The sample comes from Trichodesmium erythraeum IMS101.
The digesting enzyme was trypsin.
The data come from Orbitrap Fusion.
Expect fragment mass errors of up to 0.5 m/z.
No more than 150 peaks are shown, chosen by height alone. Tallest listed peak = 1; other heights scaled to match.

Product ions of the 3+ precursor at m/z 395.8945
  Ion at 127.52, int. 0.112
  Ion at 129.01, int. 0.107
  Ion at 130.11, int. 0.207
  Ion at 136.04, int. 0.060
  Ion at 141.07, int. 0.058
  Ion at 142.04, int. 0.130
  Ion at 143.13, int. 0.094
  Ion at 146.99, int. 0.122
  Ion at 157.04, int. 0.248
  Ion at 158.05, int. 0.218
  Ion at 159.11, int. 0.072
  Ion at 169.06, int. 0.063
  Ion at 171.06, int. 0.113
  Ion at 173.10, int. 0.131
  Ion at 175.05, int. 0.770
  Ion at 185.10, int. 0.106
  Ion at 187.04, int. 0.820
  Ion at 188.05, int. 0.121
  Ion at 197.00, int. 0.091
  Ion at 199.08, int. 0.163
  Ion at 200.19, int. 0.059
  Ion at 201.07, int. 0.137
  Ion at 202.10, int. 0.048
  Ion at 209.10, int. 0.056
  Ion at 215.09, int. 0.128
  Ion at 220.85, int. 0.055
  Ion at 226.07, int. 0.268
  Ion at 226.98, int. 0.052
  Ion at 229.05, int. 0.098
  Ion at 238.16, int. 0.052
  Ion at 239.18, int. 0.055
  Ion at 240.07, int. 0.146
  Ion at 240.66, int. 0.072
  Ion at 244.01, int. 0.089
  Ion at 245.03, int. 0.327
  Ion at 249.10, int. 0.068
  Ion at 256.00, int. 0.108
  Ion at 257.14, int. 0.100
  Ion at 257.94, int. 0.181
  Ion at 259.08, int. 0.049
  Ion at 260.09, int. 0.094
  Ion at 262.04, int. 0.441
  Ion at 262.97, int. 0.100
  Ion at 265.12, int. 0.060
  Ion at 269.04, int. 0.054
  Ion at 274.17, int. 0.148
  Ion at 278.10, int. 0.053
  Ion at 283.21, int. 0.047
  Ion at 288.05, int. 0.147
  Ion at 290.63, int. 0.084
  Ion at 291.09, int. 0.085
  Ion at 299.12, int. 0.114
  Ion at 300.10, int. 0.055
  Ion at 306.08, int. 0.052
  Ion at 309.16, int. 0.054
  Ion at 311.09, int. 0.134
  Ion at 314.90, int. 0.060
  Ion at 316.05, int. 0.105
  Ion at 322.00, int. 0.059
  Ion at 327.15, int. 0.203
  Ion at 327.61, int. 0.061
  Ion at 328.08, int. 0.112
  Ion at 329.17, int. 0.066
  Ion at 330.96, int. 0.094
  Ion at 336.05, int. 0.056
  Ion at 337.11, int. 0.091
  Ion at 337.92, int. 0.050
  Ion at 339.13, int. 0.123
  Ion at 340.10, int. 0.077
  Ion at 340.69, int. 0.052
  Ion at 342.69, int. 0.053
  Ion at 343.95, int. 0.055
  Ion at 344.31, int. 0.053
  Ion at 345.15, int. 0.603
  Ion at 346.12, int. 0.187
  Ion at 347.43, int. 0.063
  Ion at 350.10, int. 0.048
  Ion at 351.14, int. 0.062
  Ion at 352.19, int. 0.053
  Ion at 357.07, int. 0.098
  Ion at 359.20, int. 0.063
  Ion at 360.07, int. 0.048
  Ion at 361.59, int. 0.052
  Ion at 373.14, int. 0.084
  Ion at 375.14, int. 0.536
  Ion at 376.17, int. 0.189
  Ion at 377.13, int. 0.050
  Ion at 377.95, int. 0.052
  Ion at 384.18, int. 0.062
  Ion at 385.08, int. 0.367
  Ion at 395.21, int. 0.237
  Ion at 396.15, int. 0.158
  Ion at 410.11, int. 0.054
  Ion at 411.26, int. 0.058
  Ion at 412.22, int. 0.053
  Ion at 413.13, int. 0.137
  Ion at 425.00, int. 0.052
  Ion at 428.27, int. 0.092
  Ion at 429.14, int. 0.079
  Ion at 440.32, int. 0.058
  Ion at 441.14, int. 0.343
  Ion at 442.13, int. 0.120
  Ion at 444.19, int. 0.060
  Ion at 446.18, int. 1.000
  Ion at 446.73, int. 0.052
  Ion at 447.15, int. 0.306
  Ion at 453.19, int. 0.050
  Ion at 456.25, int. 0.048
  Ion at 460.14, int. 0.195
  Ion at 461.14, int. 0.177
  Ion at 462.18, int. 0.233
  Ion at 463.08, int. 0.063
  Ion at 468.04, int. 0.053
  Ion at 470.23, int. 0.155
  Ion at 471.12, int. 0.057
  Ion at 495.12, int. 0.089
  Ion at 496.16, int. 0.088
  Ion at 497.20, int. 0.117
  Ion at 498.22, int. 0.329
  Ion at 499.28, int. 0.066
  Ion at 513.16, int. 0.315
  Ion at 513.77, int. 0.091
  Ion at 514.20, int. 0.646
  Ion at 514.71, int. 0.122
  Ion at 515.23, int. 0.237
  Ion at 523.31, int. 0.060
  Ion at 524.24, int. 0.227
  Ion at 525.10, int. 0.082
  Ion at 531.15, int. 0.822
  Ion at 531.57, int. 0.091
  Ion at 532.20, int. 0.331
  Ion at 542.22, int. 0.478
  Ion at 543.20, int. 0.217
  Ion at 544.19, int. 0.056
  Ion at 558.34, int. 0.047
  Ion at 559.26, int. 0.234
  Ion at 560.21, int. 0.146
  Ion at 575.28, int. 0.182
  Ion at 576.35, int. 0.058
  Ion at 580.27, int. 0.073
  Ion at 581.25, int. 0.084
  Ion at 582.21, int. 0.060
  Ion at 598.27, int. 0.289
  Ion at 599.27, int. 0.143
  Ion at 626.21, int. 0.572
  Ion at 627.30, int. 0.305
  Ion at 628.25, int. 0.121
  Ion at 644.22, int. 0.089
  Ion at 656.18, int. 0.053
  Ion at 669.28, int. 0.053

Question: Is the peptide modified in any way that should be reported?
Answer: None to report.

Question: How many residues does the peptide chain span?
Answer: A total of 11 residues.

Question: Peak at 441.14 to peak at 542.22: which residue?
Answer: The two peaks differ by 101.08; this matches threonine (T), residue mass 101.05.

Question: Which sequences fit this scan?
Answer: RGINTLADAVR
Probability: 0.99
Alternative assignments: none

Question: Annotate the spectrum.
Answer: 531.15 = y5 | 175.05 = y1 | 345.15 = y3 | 542.22 = b5 | 441.14 = b4 | 157.04 = y1-H2O | 543.20 = b5 iso1 | 327.15 = b3 | 460.14 = y4 | 274.17 = y2 | 299.12 = a3 | 129.01 = a1 | 197.00 = b2-NH3 | 644.22 = y6 | 373.14 = y7++

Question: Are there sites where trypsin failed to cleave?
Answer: No cut occurred after R1, so the count is 1.

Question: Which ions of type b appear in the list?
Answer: b3, b4 and b5.

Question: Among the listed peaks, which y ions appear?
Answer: y1, y2, y3, y4, y5, y6 and y7.

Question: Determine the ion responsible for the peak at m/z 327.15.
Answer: The peak at m/z 327.15 is the ion b3, which here means the first 3 residues (RGI), charge 1+.